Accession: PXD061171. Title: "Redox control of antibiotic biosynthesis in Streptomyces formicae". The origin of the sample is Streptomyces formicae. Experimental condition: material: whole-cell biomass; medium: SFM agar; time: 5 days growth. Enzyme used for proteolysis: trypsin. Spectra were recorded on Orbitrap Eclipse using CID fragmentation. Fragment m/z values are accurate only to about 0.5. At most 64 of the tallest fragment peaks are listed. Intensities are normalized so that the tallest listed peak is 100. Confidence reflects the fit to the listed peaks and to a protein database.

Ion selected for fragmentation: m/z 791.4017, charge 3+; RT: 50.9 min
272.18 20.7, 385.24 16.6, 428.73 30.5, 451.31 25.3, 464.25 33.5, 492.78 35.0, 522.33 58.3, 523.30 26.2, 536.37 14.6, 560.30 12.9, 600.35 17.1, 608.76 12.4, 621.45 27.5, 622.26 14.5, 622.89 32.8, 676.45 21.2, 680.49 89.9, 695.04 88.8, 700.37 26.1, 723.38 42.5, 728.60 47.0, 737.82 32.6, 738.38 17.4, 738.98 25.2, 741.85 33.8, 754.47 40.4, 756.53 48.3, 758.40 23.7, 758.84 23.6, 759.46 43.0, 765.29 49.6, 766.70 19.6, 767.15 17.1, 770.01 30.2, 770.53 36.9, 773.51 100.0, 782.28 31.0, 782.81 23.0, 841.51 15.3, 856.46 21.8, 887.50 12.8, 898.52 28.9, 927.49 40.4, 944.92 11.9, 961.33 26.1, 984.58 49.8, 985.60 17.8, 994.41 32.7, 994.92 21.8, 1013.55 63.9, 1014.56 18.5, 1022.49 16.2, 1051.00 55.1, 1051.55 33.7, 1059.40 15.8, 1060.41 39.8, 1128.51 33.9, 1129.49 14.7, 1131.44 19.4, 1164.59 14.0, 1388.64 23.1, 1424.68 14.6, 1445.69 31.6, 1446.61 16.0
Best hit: [+304.2071]-HSAQQAGPYDDGGATQVIPR
Certainty: secure, 99%
Competing matches: none
PTMs: a TMTpro tag on the N-terminus
Protein: Putative integral membrane protein (KY5_3728c, A0A291QB64)
Position in protein: 86-105
Taxon: Streptomyces formicae
Residues the ladder does not order: H1-A3, P8-Y9, G13-Q16, P19-R20
Marked peaks: y2 272.18, y3 385.24, y8 841.51, y9 898.52, y10 1013.55, y11 1128.51, y13 1388.64, y13(2+) 695.04, y14 1445.69, y14(2+) 723.38, y15(2+) 758.84, b3 600.35, b5 856.46, b5(2+) 428.73, b6 927.49, b6(2+) 464.25, b7 984.58, b7(2+) 492.78, b9(2+) 622.89, b10(2+) 680.49, b11(2+) 737.82, b12(2+) 766.70, b16(2+) 944.92, b17(2+) 994.41, b18(2+) 1051.00, a4 700.37, b7 iso1 985.60, y10 iso1 1014.56, y11 iso1 1129.49, y14 iso1 1446.61